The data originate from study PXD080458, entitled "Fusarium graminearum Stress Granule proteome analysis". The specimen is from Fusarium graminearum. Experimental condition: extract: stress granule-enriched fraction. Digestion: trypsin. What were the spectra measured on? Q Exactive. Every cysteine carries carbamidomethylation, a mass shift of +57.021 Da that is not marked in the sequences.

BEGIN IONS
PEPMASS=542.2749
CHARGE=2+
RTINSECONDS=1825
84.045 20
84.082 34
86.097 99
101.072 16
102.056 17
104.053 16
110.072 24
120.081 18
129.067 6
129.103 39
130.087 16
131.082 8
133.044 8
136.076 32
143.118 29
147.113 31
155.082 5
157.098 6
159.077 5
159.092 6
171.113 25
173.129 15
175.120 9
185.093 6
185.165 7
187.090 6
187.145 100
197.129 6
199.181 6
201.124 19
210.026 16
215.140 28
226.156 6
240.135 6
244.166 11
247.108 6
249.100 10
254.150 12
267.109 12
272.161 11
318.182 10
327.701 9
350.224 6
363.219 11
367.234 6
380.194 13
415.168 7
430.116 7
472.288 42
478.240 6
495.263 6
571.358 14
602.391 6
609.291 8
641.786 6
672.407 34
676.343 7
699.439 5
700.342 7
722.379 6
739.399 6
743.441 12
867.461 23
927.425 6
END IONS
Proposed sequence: M(ox)TLIMETTK (confidence 0.90)
Modifications: oxidation on M1
Molecular formula: C45H82N10O16S2
Mass error: +0.1 ppm
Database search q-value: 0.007
From protein: RNase III domain-containing protein (FUG_LOCUS237203, A0A4E9DWP1)
Position in protein: 151-159
Protein's organism: Gibberella zeae
Neutral mass: 1082.535 Da
Order taken from the database: M1-L3, M5-T8
Explained peaks:
84.045 → imm E-H2O
84.082 → imm K-NH3
86.097 → imm L/I
102.056 → imm E
104.053 → imm M
129.103 → y1-H2O
130.087 → y1-NH3
147.113 → y1
185.093 → b2-CH4SO
609.291 → y5
722.379 → y6